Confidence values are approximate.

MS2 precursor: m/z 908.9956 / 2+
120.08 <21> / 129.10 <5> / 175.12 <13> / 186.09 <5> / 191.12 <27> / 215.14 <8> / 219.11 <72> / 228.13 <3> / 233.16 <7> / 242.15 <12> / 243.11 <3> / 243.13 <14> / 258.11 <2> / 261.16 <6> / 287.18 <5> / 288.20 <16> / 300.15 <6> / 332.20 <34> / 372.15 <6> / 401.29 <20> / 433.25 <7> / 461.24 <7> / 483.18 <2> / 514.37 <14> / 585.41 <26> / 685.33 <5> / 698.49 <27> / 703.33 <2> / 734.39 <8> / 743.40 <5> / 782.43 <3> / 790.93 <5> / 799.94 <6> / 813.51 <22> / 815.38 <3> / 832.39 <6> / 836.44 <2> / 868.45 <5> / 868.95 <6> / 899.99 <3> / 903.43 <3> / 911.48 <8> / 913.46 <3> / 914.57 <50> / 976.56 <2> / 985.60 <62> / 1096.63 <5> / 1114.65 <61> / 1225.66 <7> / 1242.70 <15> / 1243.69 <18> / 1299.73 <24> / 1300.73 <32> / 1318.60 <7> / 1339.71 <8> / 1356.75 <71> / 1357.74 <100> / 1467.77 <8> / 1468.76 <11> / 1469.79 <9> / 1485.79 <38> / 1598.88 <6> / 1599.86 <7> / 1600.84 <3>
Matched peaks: 120.08 immonium F | 175.12 y1+ | 186.09 int. GQ | 191.12 a2+ | 215.14 int. LQ(deam)-CO | 219.11 b2+ | 233.16 int. FL-CO | 243.11 int. GGQ | 243.13 int. LQ(deam) | 258.11 int. QE | 261.16 int. FL | 288.20 y2+ | 300.15 int. LQ(deam)G | 332.20 b3+ | 372.15 int. Q(deam)GGQ | 401.29 y3+ | 433.25 a4+ | 461.24 b4+ | 514.37 y4+ | 585.41 y5+ | 685.33 b7-H2O+ | 698.49 y6+ | 734.39 y14-H2O++ | 743.40 y14++ | 790.93 y15-H2O++ | 799.94 y15++ | 813.51 y7+ | 832.39 b8+ | 899.99 p-H2O++ | 914.57 y8+ | 985.60 y9+ | 1096.63 y10-H2O+ | 1114.65 y10+ | 1242.70 y11+ | 1243.69 y11+ 13C | 1299.73 y12+ | 1300.73 y12+ 13C | 1339.71 y13-NH3+ | 1356.75 y13+ | 1357.74 y13+ 13C | 1467.77 y14-H2O+ | 1468.76 y14-NH3+ | 1485.79 y14+ | 1598.88 y15+
Assignment: AFLQ(deam)GGQEATDIALLLR
How sure: 98%
PTMs: deamidation on Q4 | Calculated monoisotopic mass: 1815.9731 Da | Share of listed intensity explained: 90% | Protein: Dynactin subunit 1 (DCTN1, Q14203) | Residues: 769-785 | Protein's organism: Homo sapiens | Order not fixed by the main ion series: A1-F2

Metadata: Material from Homo sapiens was analysed. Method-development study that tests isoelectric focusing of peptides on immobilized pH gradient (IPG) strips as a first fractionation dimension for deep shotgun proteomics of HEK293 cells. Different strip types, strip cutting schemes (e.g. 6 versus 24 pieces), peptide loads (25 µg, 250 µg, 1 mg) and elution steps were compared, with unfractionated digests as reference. Sample details: run type: fraction series; strain: HEK293; material: cells; fraction: 07. Proteolysis was carried out with trypsin. The spectra were recorded with HCD fragmentation.